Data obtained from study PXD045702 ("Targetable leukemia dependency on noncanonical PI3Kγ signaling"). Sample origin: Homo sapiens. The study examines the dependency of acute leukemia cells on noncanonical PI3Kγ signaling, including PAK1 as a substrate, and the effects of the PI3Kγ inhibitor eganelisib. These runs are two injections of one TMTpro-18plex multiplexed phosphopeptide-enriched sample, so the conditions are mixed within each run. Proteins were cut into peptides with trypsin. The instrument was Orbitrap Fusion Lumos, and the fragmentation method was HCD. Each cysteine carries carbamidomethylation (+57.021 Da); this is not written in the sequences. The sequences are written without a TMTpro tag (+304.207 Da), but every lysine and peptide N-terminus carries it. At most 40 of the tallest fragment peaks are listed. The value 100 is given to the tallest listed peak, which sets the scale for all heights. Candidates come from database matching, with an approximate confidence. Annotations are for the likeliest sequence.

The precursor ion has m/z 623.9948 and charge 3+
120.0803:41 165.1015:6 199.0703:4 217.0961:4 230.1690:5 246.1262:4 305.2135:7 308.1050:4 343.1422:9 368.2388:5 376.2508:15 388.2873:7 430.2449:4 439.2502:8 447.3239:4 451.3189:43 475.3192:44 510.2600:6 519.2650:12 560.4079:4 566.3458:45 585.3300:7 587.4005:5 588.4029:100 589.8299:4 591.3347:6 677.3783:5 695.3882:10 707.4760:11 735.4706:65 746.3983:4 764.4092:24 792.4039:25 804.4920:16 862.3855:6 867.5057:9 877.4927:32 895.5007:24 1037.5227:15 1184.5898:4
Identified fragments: y1 451.3189, y2 566.3458, y3 695.3882, y4 862.3855, b1 376.2508, b2 475.3192, b3 588.4029, b4 735.4706, b5 895.5007, y3-18 677.3783, y4-98 764.4092, y5-98(2+) 439.2502, y6-98 1037.5227, y6-98(2+) 519.2650, y7-98 1184.5898, b5-18 877.4927, a2 447.3239, a3 560.4079, a4 707.4760, a5 867.5057, p-98(3+) 591.3347, int FC 308.1050, Imm-F 120.0803, cleaved tag 305.2135
Possible sequences:
1) AVLFCLS[Phospho]EDK, 99%
Modified residues: phosphorylation on S7; Molecular formula: C68[13C]14H135N14[15N]4O26PS; Calculated monoisotopic mass: 1868.9604 Da; From protein: Cofilin-1 (CFL1, P23528); Species: Homo sapiens; Observed mass: 1868.963 Da